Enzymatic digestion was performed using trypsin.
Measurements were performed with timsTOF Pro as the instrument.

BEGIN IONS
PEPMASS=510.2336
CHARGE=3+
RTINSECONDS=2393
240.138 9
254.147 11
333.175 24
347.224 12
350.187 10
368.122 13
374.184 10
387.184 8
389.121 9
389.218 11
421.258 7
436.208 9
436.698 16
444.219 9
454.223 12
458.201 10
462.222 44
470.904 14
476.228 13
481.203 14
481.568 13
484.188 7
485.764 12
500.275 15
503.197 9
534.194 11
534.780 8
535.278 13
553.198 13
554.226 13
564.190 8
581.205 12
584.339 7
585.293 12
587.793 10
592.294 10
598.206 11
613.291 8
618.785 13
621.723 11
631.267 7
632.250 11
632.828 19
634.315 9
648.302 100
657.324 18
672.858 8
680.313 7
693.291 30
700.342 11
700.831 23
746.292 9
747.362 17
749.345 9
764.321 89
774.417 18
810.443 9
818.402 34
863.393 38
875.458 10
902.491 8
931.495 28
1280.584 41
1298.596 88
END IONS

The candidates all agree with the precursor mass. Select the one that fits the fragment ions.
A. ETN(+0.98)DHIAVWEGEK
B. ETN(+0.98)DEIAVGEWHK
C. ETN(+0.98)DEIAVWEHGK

Choose A, ETN(+0.98)DHIAVWEGEK. Number of matched b and y ions: 12 for A, 4 for B and 4 for C.

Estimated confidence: very likely
Peak identities: 333.175: y3; 368.122: int. N(+0.98)DH; 374.184: y6 2+; 421.258: int. HIAV; 462.222: y4; 481.203: int. N(+0.98)DHI; 534.780: y9 2+; 592.294: y10 2+; 598.206: b5; 631.267: y5-NH3; 648.302: y5; 693.291: b6-H2O; 700.342: y12 2+; 747.362: y6; 764.321: b7-H2O; 818.402: y7; 863.393: b8-H2O; 931.495: y8; 1280.584: y11-H2O; 1298.596: y11